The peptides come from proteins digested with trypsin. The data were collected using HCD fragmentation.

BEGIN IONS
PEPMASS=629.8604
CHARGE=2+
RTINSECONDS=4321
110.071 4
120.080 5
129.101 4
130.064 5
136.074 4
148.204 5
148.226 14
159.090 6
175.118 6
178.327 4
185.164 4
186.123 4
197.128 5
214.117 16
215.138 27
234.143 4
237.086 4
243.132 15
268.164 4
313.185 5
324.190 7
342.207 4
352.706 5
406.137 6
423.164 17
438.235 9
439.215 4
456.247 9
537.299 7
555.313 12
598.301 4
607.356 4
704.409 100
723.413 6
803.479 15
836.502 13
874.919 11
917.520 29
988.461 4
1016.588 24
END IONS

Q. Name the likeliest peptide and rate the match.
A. Q[+0.9840]IVNVPSFVVR (98%)

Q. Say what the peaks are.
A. y1 (175.118); y5 (607.356); y6 (704.409); y6 2+ (352.706); y7 (803.479); y8 (917.520); y9 (1016.588); b2 (243.132); b3 (342.207); b4 (456.247); b5 (555.313); b3-H2O (324.190); b4-H2O (438.235); b4-NH3 (439.215); b5-H2O (537.299); a2 (215.138); internal VN-CO (186.123); internal VP (197.128); internal VN (214.117); internal VNV (313.185); F immonium (120.080)

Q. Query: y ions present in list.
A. y1, y5, y6, y7, y8 and y9.